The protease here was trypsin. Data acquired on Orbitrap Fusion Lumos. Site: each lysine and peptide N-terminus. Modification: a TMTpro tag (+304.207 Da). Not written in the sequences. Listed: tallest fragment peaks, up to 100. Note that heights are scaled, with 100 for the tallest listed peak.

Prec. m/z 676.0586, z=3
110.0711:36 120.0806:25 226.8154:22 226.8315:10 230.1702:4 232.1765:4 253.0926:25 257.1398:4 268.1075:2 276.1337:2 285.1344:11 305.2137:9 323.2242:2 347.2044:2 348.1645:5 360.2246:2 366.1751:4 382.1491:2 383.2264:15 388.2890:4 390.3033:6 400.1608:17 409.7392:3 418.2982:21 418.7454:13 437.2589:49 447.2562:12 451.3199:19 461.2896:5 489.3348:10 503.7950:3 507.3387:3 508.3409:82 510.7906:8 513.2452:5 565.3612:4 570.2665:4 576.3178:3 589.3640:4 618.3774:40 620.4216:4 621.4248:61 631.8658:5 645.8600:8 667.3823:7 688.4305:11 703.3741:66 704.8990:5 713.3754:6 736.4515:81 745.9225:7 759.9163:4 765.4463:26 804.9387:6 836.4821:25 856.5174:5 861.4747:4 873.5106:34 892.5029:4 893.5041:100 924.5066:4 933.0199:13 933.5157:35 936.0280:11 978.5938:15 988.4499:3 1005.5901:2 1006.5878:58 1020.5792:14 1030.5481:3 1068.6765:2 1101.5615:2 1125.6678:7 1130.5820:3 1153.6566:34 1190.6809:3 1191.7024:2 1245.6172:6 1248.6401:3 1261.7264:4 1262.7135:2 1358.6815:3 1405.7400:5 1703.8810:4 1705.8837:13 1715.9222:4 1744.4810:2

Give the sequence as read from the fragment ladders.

Charge 3+ and m/z 676.0586 put the neutral mass of the precursor at 2025.154 Da.

y series read C-terminus first; origin at water plus a proton (19.018):
y1 451.3199: +432.3021 = K(+304.21)
y2 508.3409: +57.0210 = G
y3 621.4248: +113.0839 = L/I
y4 736.4515: +115.0267 = D
y5 873.5106: +137.0591 = H
y6 1020.5792: +147.0686 = F
y8 1190.6809: +170.1017 = a gap consistent with A + V, or G + L/I
y9 1261.7264: +71.0455 = A
MH+ exceeds the last y ion by 764.43, corresponding to unidentified residues

Take a proton (1.007) as the start and read the b series from the N-terminus:
b1 418.2982: +417.2909 = L/I with the terminal +304.21
b2 489.3348: +71.0366 = A
b3 618.3774: +129.0426 = E
b4 765.4463: +147.0689 = F
b5 836.4821: +71.0358 = A
b6 893.5041: +57.0220 = G
b7 1006.5878: +113.0837 = L/I
b8 1153.6566: +147.0688 = F
b10 1405.7400: +252.0834 = a gap consistent with D + H
From the last b ion to the whole peptide (MH+, less water): 602.41 = unidentified residues

Spectrum assigned to LAEFAGLFHDIGK (calc. 2025.154 Da). These steps cannot tell L from I.

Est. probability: 99%
Fragment annotation: 110.0711 immonium H, 120.0806 immonium F, 253.0926 int. HD, 257.1398 int. FH-CO, 276.1337 int. FAG, 285.1344 int. FH, 305.2137 whole tag, 366.1751 int. HDI, 390.3033 a1, 400.1608 int. FHD, 418.2982 b1, 437.2589 y5^2, 451.3199 y1, 489.3348 b2, 508.3409 y2, 510.7906 y6^2, 513.2452 int. LFHD, 618.3774 b3, 621.4248 y3, 645.8600 b9^2, 703.3741 b10^2, 704.8990 y10^2, 736.4515 y4, 759.9163 b11^2, 765.4463 b4, 804.9387 y12^2, 836.4821 b5, 873.5106 y5, 893.5041 b6, 978.5938 a7, 1006.5878 b7, 1020.5792 y6, 1125.6678 a8, 1153.6566 b8, 1190.6809 y8, 1261.7264 y9, 1405.7400 b10